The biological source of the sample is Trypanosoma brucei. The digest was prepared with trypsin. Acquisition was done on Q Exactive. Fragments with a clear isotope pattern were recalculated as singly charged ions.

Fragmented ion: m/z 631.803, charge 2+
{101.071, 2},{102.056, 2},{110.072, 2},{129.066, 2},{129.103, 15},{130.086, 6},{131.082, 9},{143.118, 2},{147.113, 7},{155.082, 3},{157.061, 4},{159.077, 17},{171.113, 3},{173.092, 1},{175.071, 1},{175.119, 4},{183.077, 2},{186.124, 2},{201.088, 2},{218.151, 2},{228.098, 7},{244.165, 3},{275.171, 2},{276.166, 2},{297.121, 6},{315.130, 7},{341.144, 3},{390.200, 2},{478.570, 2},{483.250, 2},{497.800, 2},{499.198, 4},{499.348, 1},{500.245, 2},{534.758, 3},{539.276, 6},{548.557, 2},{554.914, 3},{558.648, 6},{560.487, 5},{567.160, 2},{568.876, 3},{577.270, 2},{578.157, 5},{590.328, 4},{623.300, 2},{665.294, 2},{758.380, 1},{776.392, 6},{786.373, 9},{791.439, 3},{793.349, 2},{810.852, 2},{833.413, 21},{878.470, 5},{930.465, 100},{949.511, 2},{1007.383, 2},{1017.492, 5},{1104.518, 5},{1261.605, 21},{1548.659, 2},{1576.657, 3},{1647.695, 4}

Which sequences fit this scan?
SASSPGGESNITR 0.99

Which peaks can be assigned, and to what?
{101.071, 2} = ?,{102.056, 2} = immonium E,{110.072, 2} = ?,{129.066, 2} = ?,{129.103, 15} = ?,{130.086, 6} = ?,{131.082, 9} = a2,{143.118, 2} = ?,{147.113, 7} = ?,{155.082, 3} = internal PG,{157.061, 4} = internal SS-18,{159.077, 17} = b2,{171.113, 3} = ?,{173.092, 1} = ?,{175.071, 1} = internal SS,{175.119, 4} = y1,{183.077, 2} = ?,{186.124, 2} = ?,{201.088, 2} = ?,{218.151, 2} = ?,{228.098, 7} = b3-18,{244.165, 3} = ?,{275.171, 2} = ?,{276.166, 2} = y2,{297.121, 6} = ?,{315.130, 7} = b4-18,{341.144, 3} = internal PGGE,{390.200, 2} = ?,{478.570, 2} = ?,{483.250, 2} = ?,{497.800, 2} = ?,{499.198, 4} = ?,{499.348, 1} = ?,{500.245, 2} = y10-18^2,{534.758, 3} = ?,{539.276, 6} = ?,{548.557, 2} = ?,{554.914, 3} = ?,{558.648, 6} = ?,{560.487, 5} = ?,{567.160, 2} = ?,{568.876, 3} = ?,{577.270, 2} = ?,{578.157, 5} = ?,{590.328, 4} = y5,{623.300, 2} = ?,{665.294, 2} = ?,{758.380, 1} = y7-18,{776.392, 6} = y7,{786.373, 9} = ?,{791.439, 3} = ?,{793.349, 2} = ?,{810.852, 2} = ?,{833.413, 21} = y8,{878.470, 5} = ?,{930.465, 100} = y9,{949.511, 2} = ?,{1007.383, 2} = ?,{1017.492, 5} = y10,{1104.518, 5} = y11,{1261.605, 21} = ?,{1548.659, 2} = ?,{1576.657, 3} = ?,{1647.695, 4} = ?

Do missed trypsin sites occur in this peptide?
No.

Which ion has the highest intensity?
For m/z 930.465, the assignment is y9: the last 9 residues (PGGESNITR), charge 1+.